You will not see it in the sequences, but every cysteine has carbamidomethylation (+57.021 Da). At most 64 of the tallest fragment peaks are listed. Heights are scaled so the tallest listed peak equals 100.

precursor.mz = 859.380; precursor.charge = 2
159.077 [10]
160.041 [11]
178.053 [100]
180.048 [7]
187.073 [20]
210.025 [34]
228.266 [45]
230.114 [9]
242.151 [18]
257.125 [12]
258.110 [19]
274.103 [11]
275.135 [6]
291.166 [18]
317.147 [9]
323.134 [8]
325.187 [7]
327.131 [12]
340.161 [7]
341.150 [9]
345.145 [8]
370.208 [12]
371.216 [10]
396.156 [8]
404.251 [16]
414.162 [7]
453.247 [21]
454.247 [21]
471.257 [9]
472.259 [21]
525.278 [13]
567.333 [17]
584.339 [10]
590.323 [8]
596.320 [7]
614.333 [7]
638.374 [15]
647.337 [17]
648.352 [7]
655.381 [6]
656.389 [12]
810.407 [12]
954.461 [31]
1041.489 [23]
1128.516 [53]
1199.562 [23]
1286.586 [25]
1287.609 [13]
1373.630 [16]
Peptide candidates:
#1 ADASSSASSGSYGGELGSK [0.99]
Elemental formula: C68H108N20O32
Matched intensity: 42%
Bonds covered: 13 of 18
Precursor neutral mass: 1716.745 Da
Residues whose order the peaks leave open: A1-D2, G10-S11, G14-E15, G17-K19
Annotation:
- a2, 159.077
- b2, 187.073
- a3, 230.114
- b3, 258.110
- int(DAS), 274.103
- y3, 291.166
- a4, 317.147
- b4-H2O, 327.131
- b4, 345.145
- y4, 404.251
- b5-H2O, 414.162
- y6, 590.323
- y7, 647.337
- y8, 810.407
- y10, 954.461
- y11, 1041.489
- y12, 1128.516
- y13, 1199.562
- y14, 1286.586
- y15, 1373.630

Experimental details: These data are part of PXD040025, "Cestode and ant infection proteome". Source organism: Temnothorax nylanderi. The peptides result from digestion with trypsin. Instrument used: Q Exactive HF. Fragmentation used: HCD.